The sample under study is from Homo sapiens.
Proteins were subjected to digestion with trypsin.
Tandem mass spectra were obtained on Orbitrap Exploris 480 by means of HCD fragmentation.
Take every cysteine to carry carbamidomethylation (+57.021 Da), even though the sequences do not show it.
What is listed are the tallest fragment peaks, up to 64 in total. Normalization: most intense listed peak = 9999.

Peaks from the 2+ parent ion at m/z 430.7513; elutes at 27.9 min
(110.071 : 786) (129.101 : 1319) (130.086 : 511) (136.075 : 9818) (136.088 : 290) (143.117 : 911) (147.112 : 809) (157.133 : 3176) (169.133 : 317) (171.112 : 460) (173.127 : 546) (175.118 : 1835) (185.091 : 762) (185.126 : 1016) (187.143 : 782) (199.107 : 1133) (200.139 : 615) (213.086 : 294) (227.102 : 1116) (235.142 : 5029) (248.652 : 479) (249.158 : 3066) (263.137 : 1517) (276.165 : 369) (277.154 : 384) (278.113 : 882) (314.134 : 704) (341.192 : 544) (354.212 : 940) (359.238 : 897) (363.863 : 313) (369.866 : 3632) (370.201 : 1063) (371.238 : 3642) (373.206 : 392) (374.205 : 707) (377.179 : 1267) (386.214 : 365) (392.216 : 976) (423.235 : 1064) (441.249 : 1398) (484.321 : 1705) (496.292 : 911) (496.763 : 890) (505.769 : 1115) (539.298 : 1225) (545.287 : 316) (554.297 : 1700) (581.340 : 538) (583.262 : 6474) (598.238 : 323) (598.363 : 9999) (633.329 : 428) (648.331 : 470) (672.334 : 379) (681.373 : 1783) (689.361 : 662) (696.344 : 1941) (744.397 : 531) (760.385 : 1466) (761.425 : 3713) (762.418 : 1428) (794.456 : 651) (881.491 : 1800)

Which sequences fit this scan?
VYNIPVR
Chance of being right: 99%
Other candidates: none found

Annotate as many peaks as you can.
Y immonium at 136.075, y1 at 175.118, a2 at 235.142, b2 at 263.137, YN internal at 278.113, y3-17 at 354.212, y3 at 371.238, b3 at 377.179, y4 at 484.321, y5-17 at 581.340, y5 at 598.363, y6-17 at 744.397, y6 at 761.425

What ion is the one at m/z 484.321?
m/z 484.321 is y4: the last 4 residues (IPVR), charge 1+.